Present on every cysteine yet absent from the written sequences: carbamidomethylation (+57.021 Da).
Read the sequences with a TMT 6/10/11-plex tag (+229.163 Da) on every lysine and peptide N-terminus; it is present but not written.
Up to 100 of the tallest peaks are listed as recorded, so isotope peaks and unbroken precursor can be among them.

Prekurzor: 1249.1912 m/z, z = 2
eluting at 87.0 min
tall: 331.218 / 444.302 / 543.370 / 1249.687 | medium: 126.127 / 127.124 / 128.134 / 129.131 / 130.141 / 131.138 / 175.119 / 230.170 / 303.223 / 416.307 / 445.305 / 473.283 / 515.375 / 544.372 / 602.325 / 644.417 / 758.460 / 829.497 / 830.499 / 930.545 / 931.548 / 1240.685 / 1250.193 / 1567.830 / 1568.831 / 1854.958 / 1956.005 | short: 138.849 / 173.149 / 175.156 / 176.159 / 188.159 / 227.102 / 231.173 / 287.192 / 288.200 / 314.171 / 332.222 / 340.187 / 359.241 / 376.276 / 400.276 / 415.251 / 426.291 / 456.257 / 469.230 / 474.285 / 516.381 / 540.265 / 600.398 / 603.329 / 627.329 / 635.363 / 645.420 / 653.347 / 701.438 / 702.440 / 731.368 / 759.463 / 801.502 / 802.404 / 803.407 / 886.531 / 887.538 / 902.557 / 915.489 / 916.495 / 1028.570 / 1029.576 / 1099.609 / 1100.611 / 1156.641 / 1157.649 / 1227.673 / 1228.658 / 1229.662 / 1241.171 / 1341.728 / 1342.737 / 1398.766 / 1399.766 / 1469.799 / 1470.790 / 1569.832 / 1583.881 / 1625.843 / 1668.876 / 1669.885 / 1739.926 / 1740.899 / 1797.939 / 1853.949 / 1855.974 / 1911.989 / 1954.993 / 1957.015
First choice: TLVTGGATPELEALIAEENALR [high, 99%]
PTMs: only the fixed ones; Matched intensity: 75%; Cleavages seen: 21 of 21; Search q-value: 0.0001; Neutral mass: 2496.368 Da
Labelled peaks:
126.127  reporter ion
127.124  reporter ion
128.134  reporter ion
129.131  reporter ion
130.141  reporter ion
131.138  reporter ion
175.119  y1+
227.102  internal PE
230.170  tag ion
231.173  tag ion iso1
288.200  y2+
303.223  a1+
314.171  internal LEA
331.218  b1+
332.222  b1+ iso1
340.187  internal PEL
359.241  y3+
416.307  a2+
426.291  b2-H2O+
444.302  b2+
445.305  b2+ iso1
456.257  y4-NH3+
469.230  internal PELE
473.283  y4+
474.285  y4+ iso1
515.375  a3+
516.381  a3+ iso1
540.265  internal PELEA
543.370  b3+
544.372  b3+ iso1
602.325  y5+
603.329  y5+ iso1
644.417  b4+
645.420  b4+ iso1
653.347  internal PELEAL
701.438  b5+
702.440  b5+ iso1
731.368  y6+
758.460  b6+
759.463  b6+ iso1
801.502  a7+
802.404  y7+
803.407  y7+ iso1
829.497  b7+
830.499  b7+ iso1
915.489  y8+
916.495  y8+ iso1
930.545  b8+
931.548  b8+ iso1
1028.570  y9+
1029.576  y9+ iso1
1099.609  y10+
1100.611  y10+ iso1
1156.641  b10+
1157.649  b10+ iso1
1228.658  y11+
1229.662  y11+ iso1
1240.685  p-NH3++
1341.728  y12+
1342.737  y12+ iso1
1398.766  b12+
1399.766  b12+ iso1
1469.799  b13+
1470.790  y13+
1567.830  y14+
1568.831  y14+ iso1
1569.832  y14+ iso2
1668.876  y15+
1739.926  y16+
1853.949  y18+
1954.993  y19+

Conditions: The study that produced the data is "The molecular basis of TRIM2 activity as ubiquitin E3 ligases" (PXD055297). The study covers Homo sapiens and Mus musculus. Experimental condition: method: TMT isobaric labelling, high pH reversed-phase fractionation, nanoLC-MS/MS DDA; fraction: fraction 11. Digest: trypsin. The fragments were produced by HCD.